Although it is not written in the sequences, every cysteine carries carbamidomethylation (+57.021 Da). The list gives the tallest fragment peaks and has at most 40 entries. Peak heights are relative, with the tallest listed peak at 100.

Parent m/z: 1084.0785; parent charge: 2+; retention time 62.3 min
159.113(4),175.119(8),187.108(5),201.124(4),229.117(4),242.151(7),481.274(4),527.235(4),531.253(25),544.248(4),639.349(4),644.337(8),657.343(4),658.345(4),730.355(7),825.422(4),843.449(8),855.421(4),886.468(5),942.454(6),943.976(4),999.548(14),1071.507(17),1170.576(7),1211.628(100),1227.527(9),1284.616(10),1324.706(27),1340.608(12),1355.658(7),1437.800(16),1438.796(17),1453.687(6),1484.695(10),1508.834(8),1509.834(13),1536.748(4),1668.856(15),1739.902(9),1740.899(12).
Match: SVIQACALLPDLEILPSGDR [almost certain]
Calculated mass: 2166.1355 Da
Precursor mass error: +3.2 ppm
Matched intensity: 74%
Bonds covered: 12 of 19
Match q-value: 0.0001
Protein match: Multidrug resistance-associated protein 1 (ABCC1, P33527)
Location: 739-758
Species: Homo sapiens
Neutral mass: 2166.142 Da
Order taken from the database: S1-V2, I3-Q4, P10-D11, E13-I14, P16-D19
Marked peaks:
159.113(4) a2+,175.119(8) y1+,187.108(5) b2+,201.124(4) int(DL-CO),229.117(4) int(DL),242.151(7) int(IQ),481.274(4) b5-H2O+,527.235(4) unassigned,531.253(25) y5+,544.248(4) unassigned,639.349(4) unassigned,644.337(8) y6+,657.343(4) unassigned,658.345(4) unassigned,730.355(7) b7+,825.422(4) b8-H2O+,843.449(8) b8+,855.421(4) unassigned,886.468(5) y8+,942.454(6) unassigned,943.976(4) unassigned,999.548(14) y9+,1071.507(17) unassigned,1170.576(7) unassigned,1211.628(100) y11+,1227.527(9) unassigned,1284.616(10) unassigned,1324.706(27) y12+,1340.608(12) unassigned,1355.658(7) unassigned,1437.800(16) y13+,1438.796(17) y13+ isotope,1453.687(6) unassigned,1484.695(10) unassigned,1508.834(8) y14+,1509.834(13) y14+ isotope,1536.748(4) unassigned,1668.856(15) y15+,1739.902(9) y16+,1740.899(12) y16+ isotope.

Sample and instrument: Sample origin: Homo sapiens. Recorded for this sample: strain: HEK-293T; material: cells; genotype: Flag-CDK4 overexpression; treatment: anti-Flag immunoprecipitation; time: 48 h after transfection; extract: Flag M2-agarose pull-down, SDS-PAGE. The protease here was trypsin. Instrument: Orbitrap Fusion Lumos, HCD.